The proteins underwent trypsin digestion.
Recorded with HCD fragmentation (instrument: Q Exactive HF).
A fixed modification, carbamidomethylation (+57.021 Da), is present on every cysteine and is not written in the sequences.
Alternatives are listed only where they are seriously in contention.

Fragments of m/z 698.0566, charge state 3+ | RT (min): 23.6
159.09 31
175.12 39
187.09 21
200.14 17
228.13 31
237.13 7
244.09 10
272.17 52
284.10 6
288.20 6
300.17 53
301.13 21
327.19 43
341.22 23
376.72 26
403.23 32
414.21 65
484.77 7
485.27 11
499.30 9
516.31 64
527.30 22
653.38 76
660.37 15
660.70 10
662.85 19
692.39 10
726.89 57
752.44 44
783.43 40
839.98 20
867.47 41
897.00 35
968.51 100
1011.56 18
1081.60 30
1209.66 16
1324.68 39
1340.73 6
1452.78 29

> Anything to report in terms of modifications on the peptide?
No, there is none to report.

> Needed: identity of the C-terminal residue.
R, arginine.

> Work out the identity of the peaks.
y1 = 175.12 | y3 = 403.23 | y4 = 516.31 | y5 = 653.38 | y5^2+ = 327.19 | y6 = 752.44 | y6^2+ = 376.72 | y7 = 867.47 | y8 = 968.51 | y9 = 1081.60 | y10 = 1209.66 | y11 = 1324.68 | y11^2+ = 662.85 | y12 = 1452.78 | y12^2+ = 726.89 | y13^2+ = 783.43 | y14^2+ = 839.98 | y15^2+ = 897.00 | b2 = 300.17 | b3 = 414.21 | b4 = 527.30 | b8 = 1011.56 | b11 = 1340.73 | a2 = 272.17 | a4 = 499.30 | internal-NL-CO = 200.14 | internal-NL = 228.13 | internal-VH = 237.13 | internal-DQ = 244.09 | internal-WN = 301.13 | internal-NLI = 341.22 | internal-IKDQ = 485.27 | W immonium = 159.09

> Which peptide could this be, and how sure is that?
LWNLIKDQITDVHLVER (99%)

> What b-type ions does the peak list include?
b2, b3, b4, b8 and b11.